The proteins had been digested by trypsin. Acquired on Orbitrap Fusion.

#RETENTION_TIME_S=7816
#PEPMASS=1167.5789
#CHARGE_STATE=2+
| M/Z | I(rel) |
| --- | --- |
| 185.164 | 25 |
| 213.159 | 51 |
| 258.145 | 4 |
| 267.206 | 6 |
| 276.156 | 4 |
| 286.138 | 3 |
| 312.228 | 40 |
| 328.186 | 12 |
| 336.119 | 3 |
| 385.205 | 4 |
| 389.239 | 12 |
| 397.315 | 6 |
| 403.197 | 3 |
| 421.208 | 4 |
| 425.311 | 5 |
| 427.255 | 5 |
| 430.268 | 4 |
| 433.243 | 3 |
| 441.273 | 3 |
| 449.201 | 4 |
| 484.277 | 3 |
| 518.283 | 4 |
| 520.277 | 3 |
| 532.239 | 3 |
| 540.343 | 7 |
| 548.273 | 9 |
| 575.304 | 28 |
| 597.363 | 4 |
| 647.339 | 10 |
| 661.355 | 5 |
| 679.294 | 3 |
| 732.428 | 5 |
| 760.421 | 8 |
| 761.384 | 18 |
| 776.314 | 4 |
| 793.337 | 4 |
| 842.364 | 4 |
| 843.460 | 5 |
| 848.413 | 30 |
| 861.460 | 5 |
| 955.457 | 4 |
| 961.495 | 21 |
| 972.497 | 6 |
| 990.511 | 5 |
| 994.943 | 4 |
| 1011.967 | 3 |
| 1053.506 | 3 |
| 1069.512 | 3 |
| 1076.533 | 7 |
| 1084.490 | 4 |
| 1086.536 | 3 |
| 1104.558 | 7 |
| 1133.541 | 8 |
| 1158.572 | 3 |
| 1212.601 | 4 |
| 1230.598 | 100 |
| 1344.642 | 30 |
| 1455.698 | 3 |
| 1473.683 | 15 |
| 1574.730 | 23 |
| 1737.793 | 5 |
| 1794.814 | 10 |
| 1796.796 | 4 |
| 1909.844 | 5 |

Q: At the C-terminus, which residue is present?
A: The residue is lysine (K).

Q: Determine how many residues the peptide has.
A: Peptide length = 21 residues.

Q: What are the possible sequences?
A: IVVLDGYTENPGDLSWGELEK
Posterior probability: 99%

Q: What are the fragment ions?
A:
* 185.164 = a2
* 213.159 = b2
* 258.145 = y2-H2O
* 276.156 = y2
* 286.138 = internal LDG
* 312.228 = b3
* 328.186 = internal VLD
* 336.119 = internal DGY
* 385.205 = internal VLDG
* 389.239 = y3
* 397.315 = a4
* 425.311 = b4
* 427.255 = internal VVLD
* 449.201 = internal LDGY
* 518.283 = y4
* 540.343 = b5
* 575.304 = y5
* 597.363 = b6
* 732.428 = a7
* 760.421 = b7
* 761.384 = y6
* 843.460 = b8-H2O
* 848.413 = y7
* 961.495 = y8
* 972.497 = b9-H2O
* 990.511 = b9
* 1011.967 = y18++
* 1076.533 = y9
* 1086.536 = b10-H2O
* 1104.558 = b10
* 1133.541 = y10
* 1158.572 = precursor-H2O++
* 1230.598 = y11
* 1344.642 = y12
* 1473.683 = y13
* 1574.730 = y14
* 1737.793 = y15
* 1794.814 = y16
* 1909.844 = y17

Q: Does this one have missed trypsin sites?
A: Zero.

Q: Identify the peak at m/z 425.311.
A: The ion b4 gives the peak at m/z 425.311; it corresponds to the first 4 residues (IVVL), charge 1+.

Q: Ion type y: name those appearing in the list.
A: y2, y3, y4, y5, y6, y7, y8, y9, y10, y11, y12, y13, y14, y15, y16, y17 and y18.